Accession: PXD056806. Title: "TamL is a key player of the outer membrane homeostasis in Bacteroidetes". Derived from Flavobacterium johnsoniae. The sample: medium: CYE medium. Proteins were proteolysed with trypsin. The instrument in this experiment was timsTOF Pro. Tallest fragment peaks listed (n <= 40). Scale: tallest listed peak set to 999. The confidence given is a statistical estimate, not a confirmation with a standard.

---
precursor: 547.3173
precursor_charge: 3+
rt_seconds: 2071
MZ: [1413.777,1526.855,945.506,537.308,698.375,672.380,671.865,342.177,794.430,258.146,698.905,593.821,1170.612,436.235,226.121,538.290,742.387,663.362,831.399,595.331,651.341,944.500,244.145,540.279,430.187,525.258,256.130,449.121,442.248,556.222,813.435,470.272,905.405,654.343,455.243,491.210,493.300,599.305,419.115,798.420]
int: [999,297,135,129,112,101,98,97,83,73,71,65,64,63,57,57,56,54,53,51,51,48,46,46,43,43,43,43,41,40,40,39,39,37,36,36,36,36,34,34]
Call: IIAGVNKPSTGSISAPK
ID confidence: 90%
Next best: none
Modified residues: none | Formula: C72H126N20O23 | Error: -0.2 ppm | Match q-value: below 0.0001 | Protein: Probable ATP-binding protein YbiT (SAMN05444388_10387, A0A1M7DXQ5) | Observed mass: 1638.930 Da | Order not shown by the fragments: G4-V5, N6-K7, P8-S14, P16-K17
Assignments: {"944.500": "y10", "593.821": "y12^2+", "671.865": "y14^2+", "1413.777": "y15", "1526.855": "y16", "663.362": "b14^2+", "698.905": "b15^2+", "698.375": "y15-H2O^2+", "256.130": "int SAP", "258.146": "int GSI", "342.177": "int AGVN"}